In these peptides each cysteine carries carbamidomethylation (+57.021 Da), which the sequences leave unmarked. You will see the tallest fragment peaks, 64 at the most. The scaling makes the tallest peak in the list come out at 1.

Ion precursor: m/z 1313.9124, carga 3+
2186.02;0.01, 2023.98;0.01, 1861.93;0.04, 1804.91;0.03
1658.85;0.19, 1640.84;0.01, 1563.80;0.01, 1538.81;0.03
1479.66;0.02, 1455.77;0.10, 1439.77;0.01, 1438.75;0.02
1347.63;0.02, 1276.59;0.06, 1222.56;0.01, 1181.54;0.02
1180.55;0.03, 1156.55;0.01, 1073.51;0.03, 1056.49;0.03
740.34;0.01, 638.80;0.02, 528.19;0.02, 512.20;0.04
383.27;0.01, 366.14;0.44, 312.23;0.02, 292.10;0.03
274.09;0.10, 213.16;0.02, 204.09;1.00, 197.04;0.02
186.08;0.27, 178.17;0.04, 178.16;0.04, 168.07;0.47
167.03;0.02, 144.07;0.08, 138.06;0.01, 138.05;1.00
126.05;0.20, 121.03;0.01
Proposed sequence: VLVAPPSEEANTTK plus an N-glycan near 2483 Da; its composition is open, taking the precursor as the M+1 isotope peak
Conf.: 0.90
Could also be: none
Observed mass: 3938.715 Da
What each peak is:
mz,ion
138.05,oxonium HexNAc fragment
144.07,oxonium HexNAc fragment
168.07,oxonium HexNAc-2H2O
186.08,oxonium HexNAc-H2O
204.09,oxonium HexNAc
213.16,b2
312.23,b3
366.14,oxonium HexHexNAc
383.27,b4
512.20,oxonium HexHexNAcFuc
528.19,oxonium Hex2HexNAc
1056.49,y10-NH3
1073.51,y10
1455.77,Y0
1658.85,Y1
1804.91,Y1+Fuc
1861.93,Y2
2023.98,Y3
2186.02,Y4

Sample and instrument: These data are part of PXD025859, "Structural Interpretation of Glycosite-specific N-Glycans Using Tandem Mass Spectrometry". Sample details: organism: Mus musculus; material: brain; treatment: untreated; extract: C18 desalting, MAX then HILIC glycopeptide enrichment. The peptides come from proteins digested with trypsin. Instrument = Orbitrap Fusion Lumos; fragmentation = HCD.